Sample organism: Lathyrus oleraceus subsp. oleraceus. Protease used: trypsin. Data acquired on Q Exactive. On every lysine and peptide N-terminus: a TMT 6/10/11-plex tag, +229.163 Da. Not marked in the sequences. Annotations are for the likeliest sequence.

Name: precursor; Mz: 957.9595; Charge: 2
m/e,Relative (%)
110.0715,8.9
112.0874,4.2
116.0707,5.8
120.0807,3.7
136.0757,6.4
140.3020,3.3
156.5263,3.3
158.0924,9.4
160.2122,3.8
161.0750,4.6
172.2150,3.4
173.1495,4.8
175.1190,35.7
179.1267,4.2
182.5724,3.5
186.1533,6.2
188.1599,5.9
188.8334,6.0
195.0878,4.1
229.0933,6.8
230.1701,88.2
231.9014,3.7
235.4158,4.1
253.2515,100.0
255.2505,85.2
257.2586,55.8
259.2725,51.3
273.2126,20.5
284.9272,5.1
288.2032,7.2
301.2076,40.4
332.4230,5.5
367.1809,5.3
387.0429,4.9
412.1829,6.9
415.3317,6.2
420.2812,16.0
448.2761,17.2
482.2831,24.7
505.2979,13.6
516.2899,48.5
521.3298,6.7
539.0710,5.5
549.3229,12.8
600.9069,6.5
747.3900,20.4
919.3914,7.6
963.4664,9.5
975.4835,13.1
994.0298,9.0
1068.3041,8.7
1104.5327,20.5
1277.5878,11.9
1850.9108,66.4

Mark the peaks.
- 175.1190: y1
- 288.2032: y2
- 516.2899: y4
- 975.4835: y9
- 1104.5327: y10
- 301.2076: b1
- 448.2761: b2
- 549.3229: b3
- 158.0924: y1-NH3
- 747.3900: b5-CH4SO
- 963.4664: b7-CH4SO
- 273.2126: a1
- 420.2812: a2
- 521.3298: a3
- 112.0874: R-NH3 immonium
- 120.0807: F immonium
- 230.1701: whole tag

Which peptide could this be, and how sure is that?
AFTM[+15.9949]DESSGLDNNIR
Posterior probability: 99%
Runners-up: none in contention